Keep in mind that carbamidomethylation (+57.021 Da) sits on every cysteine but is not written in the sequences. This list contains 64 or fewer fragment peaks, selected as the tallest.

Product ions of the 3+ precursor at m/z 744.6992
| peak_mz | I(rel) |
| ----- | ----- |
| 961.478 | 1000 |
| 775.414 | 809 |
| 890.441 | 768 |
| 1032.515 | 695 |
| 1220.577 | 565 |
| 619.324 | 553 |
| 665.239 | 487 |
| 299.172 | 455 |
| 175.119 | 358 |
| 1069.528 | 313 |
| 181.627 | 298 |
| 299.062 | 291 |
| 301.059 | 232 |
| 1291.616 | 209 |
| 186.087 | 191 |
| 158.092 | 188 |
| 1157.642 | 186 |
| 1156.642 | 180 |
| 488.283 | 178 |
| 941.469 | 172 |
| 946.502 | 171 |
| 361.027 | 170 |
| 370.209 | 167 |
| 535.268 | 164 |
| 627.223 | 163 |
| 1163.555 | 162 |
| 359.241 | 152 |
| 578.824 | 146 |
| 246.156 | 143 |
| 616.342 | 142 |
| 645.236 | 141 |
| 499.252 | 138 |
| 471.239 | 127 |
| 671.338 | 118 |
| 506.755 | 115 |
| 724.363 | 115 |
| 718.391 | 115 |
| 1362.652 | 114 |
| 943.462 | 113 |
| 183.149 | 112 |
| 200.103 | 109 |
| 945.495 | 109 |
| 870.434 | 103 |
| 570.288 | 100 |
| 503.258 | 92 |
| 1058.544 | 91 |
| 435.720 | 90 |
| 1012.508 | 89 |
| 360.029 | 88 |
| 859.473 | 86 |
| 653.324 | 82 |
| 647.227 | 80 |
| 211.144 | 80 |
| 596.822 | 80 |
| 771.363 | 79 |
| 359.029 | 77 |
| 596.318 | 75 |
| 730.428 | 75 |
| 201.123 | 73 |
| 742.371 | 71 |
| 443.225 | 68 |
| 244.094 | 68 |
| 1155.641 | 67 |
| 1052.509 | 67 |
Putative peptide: NALAEATAQAAGMAADGVMELAR
ID confidence: firm
Precursor error: +3.7 ppm | Share of listed intensity explained: 65% | Cleavages seen: 21 of 22
Ion assignments: a(2) (158.092); y(1) (175.119); b(2) (186.087); AQ internal (200.103); y(2) (246.156); b(3) (299.172); y(3) (359.241); b(4) (370.209); y(4) (488.283); b(5) (499.252); b(6) (570.288); y(5) (619.324); b(7)-H2O (653.324); b(7) (671.338); y(6) (718.391); b(8)-H2O (724.363); b(8) (742.371); y(7) (775.414); b(9) (870.434); y(8) (890.441); b(10) (941.469); y(9)-H2O (943.462); y(9) (961.478); b(11) (1012.508); y(10) (1032.515); b(12)-NH3 (1052.509); b(12) (1069.528); y(11) (1163.555); y(12) (1220.577); y(13) (1291.616); y(14) (1362.652)
Probable co-eluting peptide: GEGTGTLGSISLPLSELLQAER, charge 3, m/z 743.40; its peaks: b(3) (244.094); y(4) (503.258); y(5) (616.342); y(8) (945.495); y(10) (1155.641)

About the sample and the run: Source species: Cricetulus griseus. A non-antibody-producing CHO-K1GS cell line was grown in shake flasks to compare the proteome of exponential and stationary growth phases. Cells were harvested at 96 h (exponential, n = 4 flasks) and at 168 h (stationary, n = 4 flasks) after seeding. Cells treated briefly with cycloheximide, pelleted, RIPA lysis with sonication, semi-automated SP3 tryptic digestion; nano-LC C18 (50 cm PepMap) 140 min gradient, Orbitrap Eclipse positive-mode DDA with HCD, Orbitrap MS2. The sample: strain: CHO-K1GS (non-antibody producing); material: cell pellet; medium: CD FortiCHO with 4 mM L-glutamine; treatment: cycloheximide before harvest; dose: 100 µg/ml for 5 min; time: 96 h (exponential phase). Protein digestion was performed with trypsin. The measurements used Orbitrap Eclipse as the mass spectrometer and HCD for fragmentation.